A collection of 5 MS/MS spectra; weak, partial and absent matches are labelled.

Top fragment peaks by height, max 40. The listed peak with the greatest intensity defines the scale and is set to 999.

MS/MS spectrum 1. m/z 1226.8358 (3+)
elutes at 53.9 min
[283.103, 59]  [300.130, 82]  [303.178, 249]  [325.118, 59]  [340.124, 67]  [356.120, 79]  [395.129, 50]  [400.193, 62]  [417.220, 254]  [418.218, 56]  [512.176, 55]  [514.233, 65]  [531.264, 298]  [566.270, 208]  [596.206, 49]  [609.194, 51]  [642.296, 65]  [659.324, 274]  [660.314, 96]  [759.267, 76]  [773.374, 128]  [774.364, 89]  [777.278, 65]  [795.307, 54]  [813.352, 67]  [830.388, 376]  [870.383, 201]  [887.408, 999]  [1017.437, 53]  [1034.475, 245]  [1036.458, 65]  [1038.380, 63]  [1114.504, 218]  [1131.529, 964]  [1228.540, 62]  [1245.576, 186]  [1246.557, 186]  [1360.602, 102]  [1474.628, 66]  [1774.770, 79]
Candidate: N(deam)GGGSGSGGYNEGNSGGGQYFGGGQNDNPFGGNQNNQR (moderate) or NGGGSGSGGYN(deam)EGNSGGGQYFGGGQNDNPFGGNQNNQR (very low)
These differ only in where the modification sits.
Peak identities for the leading candidate: 303.178 (y2); 417.220 (y3); 531.264 (y4); 659.324 (y5); 773.374 (y6); 830.388 (y7); 887.408 (y8); 1034.475 (y9); 1131.529 (y10); 566.270 (y10^2); 1245.576 (y11); 1360.602 (y12); 1474.628 (y13); 1038.380 (b12); 400.193 (y3-NH3); 514.233 (y4-NH3); 642.296 (y5-NH3); 813.352 (y7-NH3); 870.383 (y8-NH3); 1114.504 (y10-NH3); 1228.540 (y11-NH3); 356.120 (b5-H2O); 777.278 (b10-H2O); 300.130 (int GQN)

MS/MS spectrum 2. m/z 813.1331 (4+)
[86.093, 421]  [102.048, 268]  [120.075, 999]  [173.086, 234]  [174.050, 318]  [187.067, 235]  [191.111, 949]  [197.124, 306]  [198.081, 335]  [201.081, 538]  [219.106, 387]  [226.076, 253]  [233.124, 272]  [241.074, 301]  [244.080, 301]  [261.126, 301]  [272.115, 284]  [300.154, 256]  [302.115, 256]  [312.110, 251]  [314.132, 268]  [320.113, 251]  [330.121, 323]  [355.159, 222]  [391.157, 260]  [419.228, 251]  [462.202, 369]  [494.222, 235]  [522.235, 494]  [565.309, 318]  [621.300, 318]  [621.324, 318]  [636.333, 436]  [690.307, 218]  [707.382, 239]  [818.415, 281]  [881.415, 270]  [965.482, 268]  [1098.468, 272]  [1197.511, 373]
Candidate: AFNEDPDTHAVIM(ox)IGEIGGTAEEEAAEW(kyn)VK (very low)
Peak identities: 565.309 (y4); 636.333 (y5); 707.382 (y6); 965.482 (y8); 462.202 (b4); 1098.468 (b10); 1197.511 (b11); 419.228 (y3-NH3); 818.415 (y7-H2O)

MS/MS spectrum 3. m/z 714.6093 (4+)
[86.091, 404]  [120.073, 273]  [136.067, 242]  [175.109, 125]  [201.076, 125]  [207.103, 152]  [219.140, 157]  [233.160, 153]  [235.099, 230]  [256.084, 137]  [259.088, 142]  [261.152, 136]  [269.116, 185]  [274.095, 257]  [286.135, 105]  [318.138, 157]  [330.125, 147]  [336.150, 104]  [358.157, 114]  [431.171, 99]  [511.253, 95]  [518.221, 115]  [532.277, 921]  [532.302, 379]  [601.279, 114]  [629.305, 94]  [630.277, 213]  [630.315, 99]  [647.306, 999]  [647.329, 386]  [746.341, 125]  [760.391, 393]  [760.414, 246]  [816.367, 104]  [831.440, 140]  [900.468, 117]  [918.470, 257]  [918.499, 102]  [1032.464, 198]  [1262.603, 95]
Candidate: YATAEEVANTIVFLASDAASAIN(deam)GTAQR (high)
Share of listed intensity explained: 51%
Peak identities: 532.277 (y5); 647.306 (y6); 760.391 (y7); 831.440 (y8); 918.470 (y9); 336.150 (b3); 1262.603 (b12); 629.305 (y6-H2O); 630.277 (y6-NH3); 900.468 (y9-H2O); 318.138 (b3-H2O); 518.221 (b5-H2O); 746.341 (b7-H2O); 1032.464 (b10-H2O); 286.135 (int IN(deam)G); 330.125 (int AEE); 358.157 (int EEV); 431.171 (int TAEE)

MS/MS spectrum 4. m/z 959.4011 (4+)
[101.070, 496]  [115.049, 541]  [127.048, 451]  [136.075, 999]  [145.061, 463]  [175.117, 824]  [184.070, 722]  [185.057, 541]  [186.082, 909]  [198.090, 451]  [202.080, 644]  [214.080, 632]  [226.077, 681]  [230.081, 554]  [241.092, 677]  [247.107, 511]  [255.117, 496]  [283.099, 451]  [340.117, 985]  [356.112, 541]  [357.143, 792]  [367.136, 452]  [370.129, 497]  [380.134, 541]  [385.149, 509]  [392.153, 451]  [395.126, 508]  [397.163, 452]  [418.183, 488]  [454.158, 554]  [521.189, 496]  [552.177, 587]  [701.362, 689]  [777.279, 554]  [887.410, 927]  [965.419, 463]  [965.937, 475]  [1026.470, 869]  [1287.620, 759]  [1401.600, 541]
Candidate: NGGGSGSGGYNEGNSGGGQYFGGGQNDN(deam)PFGGNQNNQRR (very low) or NGGGSGSGGYNEGNSGGGQYFGGGQN(deam)DNPFGGNQNNQRR (very low) or NGGGSGSGGYNEGNSGGGQYFGGGQNDNPFGGN(deam)QNNQRR (very low) or NGGGSGSGGYNEGNSGGGQYFGGGQNDNPFGGNQN(deam)NQRR (very low)
These differ only in where the modification sits.
Peak identities for the leading candidate: 175.117 (y1); 1287.620 (y11); 965.937 (y18^2); 1026.470 (y9-NH3); 777.279 (b10-NH3); 101.070 (immonium Q); 136.075 (immonium Y)

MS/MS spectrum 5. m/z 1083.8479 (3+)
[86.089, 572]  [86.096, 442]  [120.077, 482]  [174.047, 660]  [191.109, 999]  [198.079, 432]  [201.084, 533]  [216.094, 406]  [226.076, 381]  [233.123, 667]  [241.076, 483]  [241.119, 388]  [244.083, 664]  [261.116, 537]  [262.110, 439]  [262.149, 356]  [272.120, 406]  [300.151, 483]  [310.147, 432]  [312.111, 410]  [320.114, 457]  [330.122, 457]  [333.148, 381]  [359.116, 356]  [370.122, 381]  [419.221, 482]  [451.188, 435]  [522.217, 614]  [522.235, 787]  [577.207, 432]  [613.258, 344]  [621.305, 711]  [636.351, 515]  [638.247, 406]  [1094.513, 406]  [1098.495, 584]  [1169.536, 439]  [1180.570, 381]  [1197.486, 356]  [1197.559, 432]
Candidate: no reliable match

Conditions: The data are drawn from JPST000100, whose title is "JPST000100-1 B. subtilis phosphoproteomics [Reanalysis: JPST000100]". Source species: Bacillus subtilis. Protein cleavage by trypsin. Analysis was carried out on TripleTOF 5600.